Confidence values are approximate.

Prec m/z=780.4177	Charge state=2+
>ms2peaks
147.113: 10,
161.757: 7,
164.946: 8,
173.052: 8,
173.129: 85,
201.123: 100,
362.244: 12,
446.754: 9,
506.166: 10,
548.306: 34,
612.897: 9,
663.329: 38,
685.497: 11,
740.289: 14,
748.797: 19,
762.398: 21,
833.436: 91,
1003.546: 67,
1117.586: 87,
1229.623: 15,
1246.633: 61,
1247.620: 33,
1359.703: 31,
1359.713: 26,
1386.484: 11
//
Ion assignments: y1 +K 147.11, y3 +SK 362.24, y5 +GE 548.31, y6 +N[+0.9840] 663.33, y7 +V 762.40, y8 +A 833.44, y10 +GI 1003.55, y11 +N 1117.59, y12 +E 1246.63, y13 +I 1359.71, b2 +TV 201.12, a2 173.13
Ranked matches: {"TVIENGIAVN[+0.9840]GESKK": 0.99}
Explained intensity: 77%
Backbone bonds with an ion: 10 of 14
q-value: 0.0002
Protein match: CTP synthase (LOC113507725, A0A7E5X1B5)
Position in protein: 589-603
Taxon: Trichoplusia ni
Residues whose order the peaks leave open: T1-V2, G6-I7, G11-E12, S13-K14

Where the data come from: Species in the dataset: Spodoptera frugiperda and Trichoplusia ni. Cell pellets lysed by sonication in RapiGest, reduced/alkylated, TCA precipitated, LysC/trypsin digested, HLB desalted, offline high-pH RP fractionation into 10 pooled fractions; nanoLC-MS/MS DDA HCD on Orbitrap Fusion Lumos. Conditions of this sample: strain: High Five; material: cells; extract: tryptic peptides, high pH reversed-phase prefractionated; method: MaxQuant Andromeda peak list, HCD FTMS. Protein cleavage by trypsin. Note that fragments of known charge are reported as if singly charged.